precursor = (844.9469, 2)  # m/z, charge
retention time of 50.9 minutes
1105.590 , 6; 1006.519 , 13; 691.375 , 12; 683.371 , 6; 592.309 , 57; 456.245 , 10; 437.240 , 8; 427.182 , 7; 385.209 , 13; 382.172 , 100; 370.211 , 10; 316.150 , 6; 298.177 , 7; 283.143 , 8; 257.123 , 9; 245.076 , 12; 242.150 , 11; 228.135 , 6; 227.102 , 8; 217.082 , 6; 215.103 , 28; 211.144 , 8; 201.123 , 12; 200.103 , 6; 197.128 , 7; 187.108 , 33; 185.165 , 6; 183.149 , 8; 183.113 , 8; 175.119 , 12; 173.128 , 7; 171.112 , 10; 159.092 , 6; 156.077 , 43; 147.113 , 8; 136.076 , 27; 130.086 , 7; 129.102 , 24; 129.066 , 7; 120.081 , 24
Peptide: DVLGAQVSEVVPLPEH 99%
Molecular formula: C75H121N19O25; Calculated monoisotopic mass: 1687.8781 Da; Precursor error: +0.7 ppm; Source protein: Methylmalonyl-CoA epimerase, mitochondrial (Mcee, Q9D1I5); Residues: 69-84; Species: Mus musculus; Observed mass: 1687.879 Da; Cleavage: one end was not made by the enzyme; Residues whose order the peaks leave open: D1-V2, L3-G4, S8-V10, P12-L13, P14-E15
Assignments: 382.172 [y3] | 592.309 [y5] | 156.077 [y1] | 187.108 [a2] | 215.103 [b2] | 385.209 [b4] | 1006.519 [y9] | 691.375 [y6] | 242.150 [int. LGA] | 456.245 [b5] | 370.211 [int. LGAQ] | 171.112 [int. LG] | 257.123 [int. GAQ] | 437.240 [int. PLPE] | 183.149 [int. PL-CO] | 211.144 [int. PL] | 227.102 [int. PE] | 197.128 [int. VP] | 129.066 [int. GA] | 316.150 [int. VSE] | 228.135 [int. QV] | 200.103 [int. AQ] | 1105.590 [y10] | 683.371 [b7] | 217.082 [int. SE]

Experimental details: The sample originates from Mus musculus. Recorded for this sample: material: kidney mitochondrial membranes; genotype: Ndufs4 knockout (-/-); health: Leigh syndrome model; time: age 4-5 weeks. The proteins had been digested by trypsin. The instrument in this experiment was Q Exactive HF; ions were fragmented by HCD.